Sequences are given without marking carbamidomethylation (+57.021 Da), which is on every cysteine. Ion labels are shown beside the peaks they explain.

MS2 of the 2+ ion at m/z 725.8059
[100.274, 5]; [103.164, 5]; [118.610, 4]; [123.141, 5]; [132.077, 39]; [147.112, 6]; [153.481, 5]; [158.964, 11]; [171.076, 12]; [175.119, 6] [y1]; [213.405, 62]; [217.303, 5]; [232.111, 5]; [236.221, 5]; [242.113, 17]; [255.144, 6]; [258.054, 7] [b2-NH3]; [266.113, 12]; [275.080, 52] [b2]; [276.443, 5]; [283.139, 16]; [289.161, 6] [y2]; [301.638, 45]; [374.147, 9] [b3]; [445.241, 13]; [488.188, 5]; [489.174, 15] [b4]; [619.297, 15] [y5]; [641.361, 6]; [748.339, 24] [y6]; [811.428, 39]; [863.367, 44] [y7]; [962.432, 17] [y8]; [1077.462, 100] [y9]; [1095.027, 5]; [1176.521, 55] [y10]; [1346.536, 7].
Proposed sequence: NCVDVDECAVNR
Confidence in the match: very strong
Close rivals: none found
Modified residues: only the fixed ones | Chemical formula: C55H91N19O23S2 | Monoisotopic mass: 1449.5977 Da | Intensity explained: 51% | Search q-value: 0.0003 | Measured neutral mass: 1449.597 Da

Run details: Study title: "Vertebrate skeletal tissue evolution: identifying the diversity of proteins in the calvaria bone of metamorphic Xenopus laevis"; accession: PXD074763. Sample origin: Xenopus laevis. Recorded for this sample: material: calvaria bone (frontoparietal); time: stage NF60 (metamorphic tadpole). The protease here was trypsin. Spectrometer: Q Exactive HF-X. Note that fragments of known charge are reported as if singly charged.